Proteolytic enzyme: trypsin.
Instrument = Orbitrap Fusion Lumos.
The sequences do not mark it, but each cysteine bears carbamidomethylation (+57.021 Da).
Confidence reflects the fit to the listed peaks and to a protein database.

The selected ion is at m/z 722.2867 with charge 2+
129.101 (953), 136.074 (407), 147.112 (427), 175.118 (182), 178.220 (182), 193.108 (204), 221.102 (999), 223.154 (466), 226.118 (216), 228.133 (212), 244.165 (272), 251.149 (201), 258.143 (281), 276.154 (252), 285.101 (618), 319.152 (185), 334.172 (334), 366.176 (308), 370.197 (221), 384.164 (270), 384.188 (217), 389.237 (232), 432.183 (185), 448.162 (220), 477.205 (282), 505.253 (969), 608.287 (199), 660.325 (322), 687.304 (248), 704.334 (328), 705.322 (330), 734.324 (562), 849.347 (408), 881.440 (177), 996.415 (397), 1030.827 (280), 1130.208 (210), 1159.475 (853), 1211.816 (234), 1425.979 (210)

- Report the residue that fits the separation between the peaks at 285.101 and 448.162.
  The gap comes to 163.061. The residue that fits is tyrosine (Y), residue mass 163.063.

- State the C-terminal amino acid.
  Arginine, i.e. R.

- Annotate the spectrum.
  y(1) +R: 175.118
y(4) +CIG: 505.253
y(7) +GGN(+0.98): 734.324
y(8) +D: 849.347
y(9) +F: 996.415
y(10) +Y: 1159.475
b(2) +M(+15.99)H: 285.101
b(3) +Y: 448.162
b(2)-CH4SO: 221.102
b(3)-CH4SO: 384.164
immonium Y: 136.074

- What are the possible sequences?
  1. M(+15.99)HYFDGGN(+0.98)CIGR, probability 95%